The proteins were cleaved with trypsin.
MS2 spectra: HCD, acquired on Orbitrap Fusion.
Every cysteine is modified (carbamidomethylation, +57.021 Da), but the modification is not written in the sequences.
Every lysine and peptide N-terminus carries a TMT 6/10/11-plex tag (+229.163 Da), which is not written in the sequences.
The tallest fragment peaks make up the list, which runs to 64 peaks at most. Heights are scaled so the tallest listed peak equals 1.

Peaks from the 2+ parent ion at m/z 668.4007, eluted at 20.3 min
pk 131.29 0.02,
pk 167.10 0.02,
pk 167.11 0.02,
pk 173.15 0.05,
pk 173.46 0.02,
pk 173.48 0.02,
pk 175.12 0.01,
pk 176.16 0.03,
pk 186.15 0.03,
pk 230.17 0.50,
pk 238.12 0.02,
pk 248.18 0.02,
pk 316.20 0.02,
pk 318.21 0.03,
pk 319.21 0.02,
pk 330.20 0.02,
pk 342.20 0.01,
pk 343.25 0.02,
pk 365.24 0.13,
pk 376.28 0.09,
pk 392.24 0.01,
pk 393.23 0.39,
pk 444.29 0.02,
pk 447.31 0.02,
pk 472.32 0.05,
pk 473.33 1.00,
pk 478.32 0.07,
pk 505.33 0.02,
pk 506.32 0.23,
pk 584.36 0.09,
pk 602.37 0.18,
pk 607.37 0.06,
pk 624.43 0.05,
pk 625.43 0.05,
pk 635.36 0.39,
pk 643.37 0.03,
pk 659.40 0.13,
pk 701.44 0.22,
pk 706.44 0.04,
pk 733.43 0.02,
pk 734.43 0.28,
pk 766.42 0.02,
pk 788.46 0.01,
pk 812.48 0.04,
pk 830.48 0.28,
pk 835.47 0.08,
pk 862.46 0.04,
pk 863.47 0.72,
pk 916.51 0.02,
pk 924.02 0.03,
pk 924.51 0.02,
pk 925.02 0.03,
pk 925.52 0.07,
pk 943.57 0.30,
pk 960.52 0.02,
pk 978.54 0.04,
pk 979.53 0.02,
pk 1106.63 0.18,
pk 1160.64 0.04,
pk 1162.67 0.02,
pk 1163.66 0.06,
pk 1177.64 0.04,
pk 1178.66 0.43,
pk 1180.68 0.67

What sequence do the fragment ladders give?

Precursor m/z = 668.4007, charge = 2+, neutral mass = 1334.787 Da.

y-ion series, C-terminus onward, starting at 19.018 (water plus a proton):
y1 376.28: +357.26 = K(+229.16)
y2 473.33: +97.05 = P
y3 602.37: +129.04 = E
y4 701.44: +99.07 = V
y5 830.48: +129.04 = E
y6 943.57: +113.09 = L/I
Going from the last y ion to the whole peptide (MH+): 392.22 = Y with the terminal +229.16

b series, reading in from the N-terminus, initial value a proton (1.007):
b1 393.23: +392.22 = Y with the terminal +229.16
b2 506.32: +113.09 = L/I
b3 635.36: +129.04 = E
b4 734.43: +99.07 = V
b5 863.47: +129.04 = E
b6 960.52: +97.05 = P
Delta mass, final b ion to full peptide (MH+ minus water): 357.26 = K(+229.16)

This spectrum was matched to YIEVEPK, which has a computed mass of 1334.785 Da. These steps cannot tell L from I.

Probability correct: 99%
Peaks accounted for: {"y2": 473.33, "b5": 863.47, "tag ion": 230.17, "b1": 393.23, "b3": 635.36, "y6": 943.57, "y5": 830.48, "b4": 734.43, "b2": 506.32, "y4": 701.44, "y3": 602.37, "a1": 365.24, "precursor-H2O^2": 659.40, "y1": 376.28, "y3-H2O": 584.36, "a5": 835.47, "a2": 478.32, "a3": 607.37, "y5-H2O": 812.48, "a4": 706.44, "b6": 960.52}